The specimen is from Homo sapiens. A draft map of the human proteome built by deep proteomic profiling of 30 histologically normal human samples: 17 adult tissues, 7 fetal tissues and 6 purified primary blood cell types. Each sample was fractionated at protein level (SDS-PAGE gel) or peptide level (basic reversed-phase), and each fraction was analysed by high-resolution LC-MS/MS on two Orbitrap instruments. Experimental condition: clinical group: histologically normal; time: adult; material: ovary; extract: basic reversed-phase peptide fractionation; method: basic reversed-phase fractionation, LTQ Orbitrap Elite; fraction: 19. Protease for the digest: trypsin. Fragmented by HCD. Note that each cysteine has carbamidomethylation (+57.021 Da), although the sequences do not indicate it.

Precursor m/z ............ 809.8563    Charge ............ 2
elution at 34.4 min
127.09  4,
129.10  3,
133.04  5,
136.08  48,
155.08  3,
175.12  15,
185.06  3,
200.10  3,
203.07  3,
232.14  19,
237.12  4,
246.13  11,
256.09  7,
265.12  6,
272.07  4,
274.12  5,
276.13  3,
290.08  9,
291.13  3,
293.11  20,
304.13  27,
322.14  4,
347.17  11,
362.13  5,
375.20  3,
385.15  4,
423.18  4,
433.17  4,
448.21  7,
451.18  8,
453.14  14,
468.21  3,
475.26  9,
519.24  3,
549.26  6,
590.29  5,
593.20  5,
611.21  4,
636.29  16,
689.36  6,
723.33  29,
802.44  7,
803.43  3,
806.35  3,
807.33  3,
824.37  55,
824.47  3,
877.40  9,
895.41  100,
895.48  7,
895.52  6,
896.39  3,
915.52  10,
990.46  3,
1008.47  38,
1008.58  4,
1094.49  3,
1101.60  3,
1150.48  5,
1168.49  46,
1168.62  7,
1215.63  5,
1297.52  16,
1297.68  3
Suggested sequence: GTYECIATSSTGSER
Estimated probability: 0.99
Formula: C64H103N19O28S
Calculated monoisotopic mass: 1617.6941 Da
Mass error: +2.5 ppm
Intensity explained: 62%
Bond coverage: 10 of 14
Species: Homo sapiens
Residues the ladder does not order: G1-Y3, G12-E14
Matched peaks: 895.41 y9, 824.37 y8, 136.08 imm. Y, 723.33 y7, 304.13 b3-H2O, 293.11 int YE, 1297.52 b13-H2O, 636.29 y6, 175.12 y1, 453.14 int YEC, 246.13 int CI-CO, 877.40 y9-H2O, 290.08 int EC, 451.18 b4, 448.21 y4, 265.12 int TY, 549.26 y5, 274.12 int CI, 593.20 b5-H2O, 133.04 imm. C(cam), 322.14 b3, 611.21 b5, 433.17 b4-H2O, 423.18 a4, 237.12 int TY-CO, 272.07 int EC-H2O